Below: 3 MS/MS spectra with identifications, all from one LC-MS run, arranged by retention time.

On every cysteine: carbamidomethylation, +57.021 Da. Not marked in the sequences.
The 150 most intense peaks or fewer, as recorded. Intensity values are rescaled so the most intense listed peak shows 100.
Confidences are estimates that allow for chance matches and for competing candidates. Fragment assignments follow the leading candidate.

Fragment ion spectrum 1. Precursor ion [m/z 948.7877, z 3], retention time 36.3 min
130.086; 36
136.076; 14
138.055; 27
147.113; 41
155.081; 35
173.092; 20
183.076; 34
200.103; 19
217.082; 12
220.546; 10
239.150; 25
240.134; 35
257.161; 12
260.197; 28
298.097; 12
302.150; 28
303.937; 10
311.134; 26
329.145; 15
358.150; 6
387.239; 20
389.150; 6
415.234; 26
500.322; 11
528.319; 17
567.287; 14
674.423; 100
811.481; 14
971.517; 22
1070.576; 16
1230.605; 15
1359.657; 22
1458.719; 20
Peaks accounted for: 147.113 y1; 260.197 y2; 674.423 y6; 811.481 y7; 971.517 y8; 1070.576 y9; 1230.605 y10; 1359.657 y11; 1458.719 y12; 329.145 b3; 130.086 y1-NH3; 183.076 b2-H2O; 311.134 b3-H2O; 567.287 b5-H2O; 173.092 a2; 155.081 internal PG; 200.103 internal AQ; 217.082 internal SE; 257.161 internal QK; 298.097 internal CH; 302.150 internal PGF; 358.150 internal YGH; 389.150 internal VEC; 415.234 internal PGFL; 528.319 internal PGFLL; 136.076 imm. Y
Top candidate: EAQKQEYGHSEVVECVCHPGFLLK
P(correct): 0.90
Modifications: only the fixed ones
Cleavages seen: 10 of 23
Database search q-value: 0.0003
Source protein: Complement factor H (CFH, F7E3H8)
Species: Equus caballus

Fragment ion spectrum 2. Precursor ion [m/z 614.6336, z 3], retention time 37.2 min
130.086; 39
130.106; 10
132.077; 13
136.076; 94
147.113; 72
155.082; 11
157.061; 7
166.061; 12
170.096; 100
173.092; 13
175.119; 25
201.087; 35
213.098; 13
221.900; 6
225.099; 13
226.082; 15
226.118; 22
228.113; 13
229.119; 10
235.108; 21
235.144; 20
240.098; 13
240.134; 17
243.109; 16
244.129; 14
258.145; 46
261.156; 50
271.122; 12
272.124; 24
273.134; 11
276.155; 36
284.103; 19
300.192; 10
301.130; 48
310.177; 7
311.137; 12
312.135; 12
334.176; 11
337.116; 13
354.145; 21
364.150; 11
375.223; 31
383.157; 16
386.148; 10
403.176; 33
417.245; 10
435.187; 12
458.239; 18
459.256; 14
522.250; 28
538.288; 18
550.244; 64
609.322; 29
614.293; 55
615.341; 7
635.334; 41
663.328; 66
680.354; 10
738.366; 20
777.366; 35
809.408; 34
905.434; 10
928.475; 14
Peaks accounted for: 147.113 y1; 276.155 y2; 375.223 y3; 538.288 y4; 609.322 y5; 738.366 y6; 809.408 y7; 403.176 b3; 550.244 b4; 663.328 b5; 777.366 b6; 905.434 b7; 130.086 y1-NH3; 258.145 y2-H2O; 271.122 b2-NH3; 386.148 b3-NH3; 522.250 a4; 635.334 a5; 173.092 internal AE-CO; 201.087 internal AE; 229.119 internal VE; 235.108 internal AY; 243.109 internal NQ; 272.124 internal AEA; 334.176 internal AYV; 364.150 internal EAY; 435.187 internal AEAY; 136.076 imm. Y
Top candidate: MRDFINQQAEAYVEK
P(correct): 0.99
Modifications: none
Cleavages seen: 12 of 14
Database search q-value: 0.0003
Source protein: Secretogranin-3 (SCG3, A0A9L0RZR1)
Species: Equus caballus

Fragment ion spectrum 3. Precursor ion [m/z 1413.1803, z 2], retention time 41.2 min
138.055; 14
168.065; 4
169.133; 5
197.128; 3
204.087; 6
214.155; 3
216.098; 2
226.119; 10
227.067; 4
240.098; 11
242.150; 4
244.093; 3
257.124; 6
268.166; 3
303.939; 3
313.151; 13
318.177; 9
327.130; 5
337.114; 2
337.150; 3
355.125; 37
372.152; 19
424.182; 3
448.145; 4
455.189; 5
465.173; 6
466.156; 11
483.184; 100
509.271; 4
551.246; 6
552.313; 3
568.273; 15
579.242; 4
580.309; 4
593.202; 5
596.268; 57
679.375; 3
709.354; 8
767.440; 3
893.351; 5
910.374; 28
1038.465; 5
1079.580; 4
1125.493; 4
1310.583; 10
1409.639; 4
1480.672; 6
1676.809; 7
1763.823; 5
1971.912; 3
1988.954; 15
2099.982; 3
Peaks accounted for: 318.177 y3; 910.374 y8; 1038.465 y9; 1125.493 y10; 1310.583 y12; 1409.639 y13; 1480.672 y14; 1676.809 y16; 1763.823 y17; 1988.954 y19; 227.067 b2; 355.125 b3; 483.184 b4; 596.268 b5; 709.354 b6; 893.351 y8-NH3; 1971.912 y19-NH3; 2099.982 y20-NH3; 337.114 b3-H2O; 465.173 b4-H2O; 466.156 b4-NH3; 579.242 b5-NH3; 327.130 a3; 455.189 a4; 568.273 a5; 169.133 internal PV-CO; 197.128 internal PV; 214.155 internal QI-CO; 216.098 internal QS; 226.119 internal QP; 242.150 internal QI; 244.093 internal DQ; 257.124 internal QQ; 268.166 internal PVA; 313.151 internal PQS; 372.152 internal DQQ; 509.271 internal PQSPV; 552.313 internal PVAVGQ; 580.309 internal PQSPVA; 593.202 internal PGCYD
Top candidate: (-17.03)-QDQQIIQPQSPVAVGQSKPGCYDNGK
P(correct): 0.95
Modifications: cyclisation to pyroglutamate on the N-terminus
Cleavages seen: 15 of 25
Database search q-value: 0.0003
Source protein: Fibronectin (FN1, Q28377)
Species: Equus caballus

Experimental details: Taxonomy: Equus caballus. Conditions of this sample: material: synovial fluid; health: osteochondrosis; extract: ProteoMiner low-abundance protein enrichment, on-bead tryptic digest. Digestion protease: trypsin. What were the spectra measured on? Q Exactive.